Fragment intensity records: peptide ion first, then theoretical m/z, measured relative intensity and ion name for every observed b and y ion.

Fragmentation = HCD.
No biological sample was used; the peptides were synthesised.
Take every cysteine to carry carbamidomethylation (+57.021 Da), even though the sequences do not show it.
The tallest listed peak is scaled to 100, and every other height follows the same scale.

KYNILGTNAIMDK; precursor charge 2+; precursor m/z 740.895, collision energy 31
147.113 | 14 <y1>;
262.140 | 22 <y2>;
393.180 | 36 <y3>;
406.208 | 30 <b3>;
452.748 | 3 <b8++>;
488.267 | 4 <b9++>;
506.264 | 13 <y4>;
519.293 | 67 <b4>;
577.301 | 7 <y5>;
632.377 | 19 <b5>;
689.398 | 3 <b6>;
691.344 | 9 <y6>;
792.392 | 12 <y7>;
849.413 | 85 <y8>;
904.489 | 4 <b8>;
962.498 | 100 <y9>;
975.526 | 11 <b9>;
1075.582 | 85 <y10>;
1088.610 | 8 <b10>

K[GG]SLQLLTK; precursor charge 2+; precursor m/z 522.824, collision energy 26
147.113 | 60 <y1>;
248.160 | 93 <y2>;
330.177 | 32 <b2>;
361.245 | 51 <y3>;
443.261 | 20 <b3>;
449.771 | 6 <b7++>;
474.329 | 38 <y4>;
571.320 | 16 <b4>;
602.387 | 39 <y5>;
684.404 | 37 <b5>;
715.471 | 100 <y6>;
797.488 | 59 <b6>;
802.503 | 96 <y7>;
898.536 | 32 <b7>

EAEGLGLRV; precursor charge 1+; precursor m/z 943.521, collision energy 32
201.087 | 5 <b2>;
274.187 | 6 <y2>;
387.151 | 10 <b4>;
444.293 | 7 <y4>;
500.235 | 8 <b5>;
557.257 | 13 <b6>;
557.377 | 4 <y5>;
614.398 | 100 <y6>;
670.341 | 6 <b7>;
743.441 | 5 <y7>;
814.478 | 49 <y8>;
826.442 | 46 <b8>

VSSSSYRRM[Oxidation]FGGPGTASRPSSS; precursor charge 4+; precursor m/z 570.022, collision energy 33
106.050 | 30 <y1>;
187.108 | 23 <b2>;
193.082 | 9 <y2>;
310.654 | 1 <y6++>;
377.167 | 13 <y4>;
473.733 | 3 <y10++>;
533.268 | 18 <y5>;
604.289 | 7 <y13++>;
620.300 | 82 <y6>;
634.308 | 18 <b18+++>;
639.639 | 3 <y18+++>;
666.312 | 26 <b12++>;
668.650 | 10 <y19+++>;
691.337 | 43 <y7>;
695.669 | 13 <b20+++>;
697.661 | 100 <y20+++>;
724.680 | 15 <b21+++>;
726.671 | 83 <y21+++>;
743.349 | 39 <b14++>;
792.385 | 7 <y8>;
793.873 | 17 <b15++>;
829.391 | 3 <b16++>;
849.406 | 9 <y9>

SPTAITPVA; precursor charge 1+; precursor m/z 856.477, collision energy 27
185.092 | 2 <b2>;
189.123 | 2 <y2>;
286.140 | 5 <b3>;
286.176 | 36 <y3>;
357.177 | 47 <b4>;
387.224 | 46 <y4>;
470.261 | 58 <b5>;
571.309 | 100 <b6>;
668.361 | 5 <b7>;
767.430 | 11 <b8>

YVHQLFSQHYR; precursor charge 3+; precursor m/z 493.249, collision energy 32
175.119 | 42 <y1>;
238.124 | 42 <y3++>;
263.139 | 13 <b2>;
264.632 | 4 <b4++>;
302.154 | 4 <y4++>;
338.182 | 73 <y2>;
345.670 | 20 <y5++>;
400.198 | 69 <b3>;
419.204 | 31 <y6++>;
475.241 | 100 <y3>;
475.746 | 24 <y7++>;
528.257 | 28 <b4>;
539.775 | 13 <y8++>;
603.300 | 34 <y4>;
608.305 | 80 <y9++>;
641.341 | 32 <b5>;
657.839 | 4 <y10++>;
690.332 | 85 <y5>;
788.409 | 11 <b6>;
837.400 | 61 <y6>;
950.484 | 58 <y7>;
1078.543 | 37 <y8>